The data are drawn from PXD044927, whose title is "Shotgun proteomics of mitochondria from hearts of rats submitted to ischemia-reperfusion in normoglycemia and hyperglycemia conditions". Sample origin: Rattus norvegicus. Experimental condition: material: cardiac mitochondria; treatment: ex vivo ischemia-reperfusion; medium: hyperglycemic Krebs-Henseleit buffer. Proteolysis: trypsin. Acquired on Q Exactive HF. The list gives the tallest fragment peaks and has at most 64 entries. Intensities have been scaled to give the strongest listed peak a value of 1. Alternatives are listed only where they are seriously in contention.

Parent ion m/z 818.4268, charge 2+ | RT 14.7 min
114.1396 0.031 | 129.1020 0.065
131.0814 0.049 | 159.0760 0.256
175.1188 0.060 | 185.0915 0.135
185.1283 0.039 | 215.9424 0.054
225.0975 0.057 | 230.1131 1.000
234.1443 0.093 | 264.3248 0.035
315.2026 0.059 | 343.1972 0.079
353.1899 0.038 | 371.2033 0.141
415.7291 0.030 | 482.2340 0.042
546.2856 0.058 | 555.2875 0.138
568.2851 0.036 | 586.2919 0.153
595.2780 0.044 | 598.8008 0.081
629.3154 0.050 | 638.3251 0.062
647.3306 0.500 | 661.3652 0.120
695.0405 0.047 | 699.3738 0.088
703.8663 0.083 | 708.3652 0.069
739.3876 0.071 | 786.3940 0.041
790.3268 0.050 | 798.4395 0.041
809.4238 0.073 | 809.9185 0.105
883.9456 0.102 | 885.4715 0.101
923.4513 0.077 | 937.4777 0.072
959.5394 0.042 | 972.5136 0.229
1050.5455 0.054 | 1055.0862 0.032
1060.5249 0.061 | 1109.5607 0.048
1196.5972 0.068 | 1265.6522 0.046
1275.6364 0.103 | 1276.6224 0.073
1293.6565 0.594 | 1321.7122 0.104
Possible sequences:
  SAALPSHSSVISQHSK, probability 0.99
Mods: none | Precursor error: +0.9 ppm | Share of listed intensity explained: 83% | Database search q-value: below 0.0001 | From protein: Alpha-ketoglutarate dehydrogenase subunit 4 (Kgd4, A0A8I6GIV1) | Residues: 109-124 | Order not shown by the fragments: S1-A2, S12-Q13, S15-K16
Assignments:
114.1396 0.031 (none) | 129.1020 0.065 (y1-H2O)
131.0814 0.049 (a2) | 159.0760 0.256 (b2)
175.1188 0.060 (none) | 185.0915 0.135 (int(PS))
185.1283 0.039 (int(AL)) | 215.9424 0.054 (none)
225.0975 0.057 (int(SH)) | 230.1131 1.000 (b3)
234.1443 0.093 (y2) | 264.3248 0.035 (none)
315.2026 0.059 (a4) | 343.1972 0.079 (b4)
353.1899 0.038 (y3-H2O) | 371.2033 0.141 (y3)
415.7291 0.030 (none) | 482.2340 0.042 (y4-NH3)
546.2856 0.058 (y10-H2O²⁺) | 555.2875 0.138 (y10²⁺)
568.2851 0.036 (y5-H2O) | 586.2919 0.153 (y5)
595.2780 0.044 (int(PSHSSV)) | 598.8008 0.081 (y11²⁺)
629.3154 0.050 (none) | 638.3251 0.062 (y12-H2O²⁺)
647.3306 0.500 (y12²⁺) | 661.3652 0.120 (none)
695.0405 0.047 (none) | 699.3738 0.088 (y6)
703.8663 0.083 (y13²⁺) | 708.3652 0.069 (none)
739.3876 0.071 (y14²⁺) | 786.3940 0.041 (none)
790.3268 0.050 (none) | 798.4395 0.041 (y7)
809.4238 0.073 (precursor-H2O²⁺) | 809.9185 0.105 (precursor-NH3²⁺)
883.9456 0.102 (none) | 885.4715 0.101 (y8)
923.4513 0.077 (none) | 937.4777 0.072 (b10)
959.5394 0.042 (none) | 972.5136 0.229 (y9)
1050.5455 0.054 (b11) | 1055.0862 0.032 (none)
1060.5249 0.061 (none) | 1109.5607 0.048 (y10)
1196.5972 0.068 (y11) | 1265.6522 0.046 (b13)
1275.6364 0.103 (y12-H2O) | 1276.6224 0.073 (y12-NH3)
1293.6565 0.594 (y12) | 1321.7122 0.104 (none)